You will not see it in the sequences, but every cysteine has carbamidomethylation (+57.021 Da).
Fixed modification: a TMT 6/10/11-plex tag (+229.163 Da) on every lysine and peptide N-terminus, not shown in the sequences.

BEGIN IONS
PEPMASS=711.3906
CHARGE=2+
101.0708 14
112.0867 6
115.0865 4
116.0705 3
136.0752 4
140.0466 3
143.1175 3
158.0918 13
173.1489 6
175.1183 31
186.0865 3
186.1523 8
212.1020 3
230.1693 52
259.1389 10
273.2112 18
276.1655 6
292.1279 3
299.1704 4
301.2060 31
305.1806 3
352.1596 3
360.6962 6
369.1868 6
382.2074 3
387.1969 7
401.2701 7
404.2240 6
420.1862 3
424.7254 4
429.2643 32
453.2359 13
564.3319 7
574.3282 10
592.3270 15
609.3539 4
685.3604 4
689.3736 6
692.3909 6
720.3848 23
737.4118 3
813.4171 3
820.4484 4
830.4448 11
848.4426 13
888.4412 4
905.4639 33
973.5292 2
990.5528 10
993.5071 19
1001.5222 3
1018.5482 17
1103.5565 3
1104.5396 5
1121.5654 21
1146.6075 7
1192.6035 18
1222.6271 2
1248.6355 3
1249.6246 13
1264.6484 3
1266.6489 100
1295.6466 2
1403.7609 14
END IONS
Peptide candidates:
* AQYQQGIQTR (prob. 99%)
Chemical formula: C58[13C]4H101N18[15N]O19
Monoisotopic mass: 1420.7626 Da
Mass error: +2.9 ppm
Bonds covered: 9 of 9
Protein: Vitellogenin (NEMVEDRAFT_v1g205229, A7S177)
Measured neutral mass: 1420.767 Da
Peptide ends: one end was not made by the enzyme
Peak assignments: [(101.0708, "immonium Q"), (112.0867, "immonium R-NH3"), (136.0752, "immonium Y"), (158.0918, "y1-NH3"), (175.1183, "y1"), (186.0865, "QG internal"), (230.1693, "intact tag"), (259.1389, "y2-NH3"), (273.2112, "a1"), (276.1655, "y2"), (292.1279, "QY internal"), (299.1704, "QGI internal"), (301.2060, "b1"), (387.1969, "y3-NH3"), (401.2701, "a2"), (404.2240, "y3"), (420.1862, "QYQ internal"), (429.2643, "b2"), (564.3319, "a3"), (574.3282, "y5"), (592.3270, "b3"), (685.3604, "y6-NH3"), (692.3909, "a4"), (720.3848, "b4"), (813.4171, "y7-NH3"), (820.4484, "a5"), (830.4448, "y7"), (848.4426, "b5"), (888.4412, "b6-NH3"), (905.4639, "b6"), (990.5528, "a7"), (993.5071, "y8"), (1001.5222, "b7-NH3"), (1018.5482, "b7"), (1103.5565, "y9-H2O"), (1104.5396, "y9-NH3"), (1121.5654, "y9"), (1146.6075, "b8")]

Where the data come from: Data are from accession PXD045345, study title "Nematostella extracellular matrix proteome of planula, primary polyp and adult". The sample was sourced from Nematostella vectensis. Recorded for this sample: material: decellularized mesoglea (extracellular matrix). Digestion protease: trypsin. MS instrument: Q Exactive.